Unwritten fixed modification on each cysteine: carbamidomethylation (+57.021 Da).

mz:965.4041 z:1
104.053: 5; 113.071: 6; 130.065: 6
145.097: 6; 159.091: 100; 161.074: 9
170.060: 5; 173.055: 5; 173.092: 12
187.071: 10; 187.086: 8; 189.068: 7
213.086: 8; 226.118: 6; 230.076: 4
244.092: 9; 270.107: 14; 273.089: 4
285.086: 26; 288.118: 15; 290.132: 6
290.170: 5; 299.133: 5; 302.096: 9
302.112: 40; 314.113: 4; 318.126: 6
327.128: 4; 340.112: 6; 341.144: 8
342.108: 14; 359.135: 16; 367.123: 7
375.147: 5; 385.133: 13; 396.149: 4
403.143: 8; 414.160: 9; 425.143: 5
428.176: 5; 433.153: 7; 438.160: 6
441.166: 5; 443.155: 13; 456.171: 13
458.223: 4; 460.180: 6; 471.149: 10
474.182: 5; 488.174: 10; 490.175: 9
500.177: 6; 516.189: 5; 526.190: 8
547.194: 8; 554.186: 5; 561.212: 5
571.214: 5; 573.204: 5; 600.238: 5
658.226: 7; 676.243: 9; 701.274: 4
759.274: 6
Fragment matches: 290.170 -> y3, 189.068 -> b2, 375.147 -> b3, 490.175 -> b4, 547.194 -> b5, 676.243 -> b6, 458.223 -> y5-H2O, 658.226 -> b6-H2O, 759.274 -> b7-H2O, 161.074 -> a2, 270.107 -> internal-GET-H2O, 288.118 -> internal-GET, 302.096 -> internal-DGE, 359.135 -> internal-WDG, 403.143 -> internal-DGET, 433.153 -> internal-MWD, 488.174 -> internal-WDGE, 104.053 -> imm(M), 159.091 -> imm(W)
Top hit: GMWDGETAV (confidence 0.99)
Chemical formula: C41H60N10O15S | Precursor error: +0.8 ppm | Explained intensity: 42% | Bonds covered: 5 of 8 | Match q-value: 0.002 | Neutral mass: 964.397 Da | Residues the ladder does not order: G1-M2, T7-V9

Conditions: PMA-differentiated THP-1 cells infected with BCG-GFP; lysis, immunoprecipitation with W6/32 (HLA class I), acid elution, RP-HPLC cleanup into two pooled fractions (odd/even); nanoLC-MS/MS on Orbitrap Fusion Lumos, HCD, searched with no enzyme specificity. Experimental condition: organism: Homo sapiens infected with Mycobacterium bovis BCG; strain: THP-1; material: macrophage-like cells (PMA-differentiated); treatment: infection with BCG-GFP; extract: HLA class I-bound peptides (W6/32 immunoprecipitation); fraction: pooled odd HPLC fractions. Protease treatment was omitted before the peptides were measured. MS used: Orbitrap Fusion Lumos.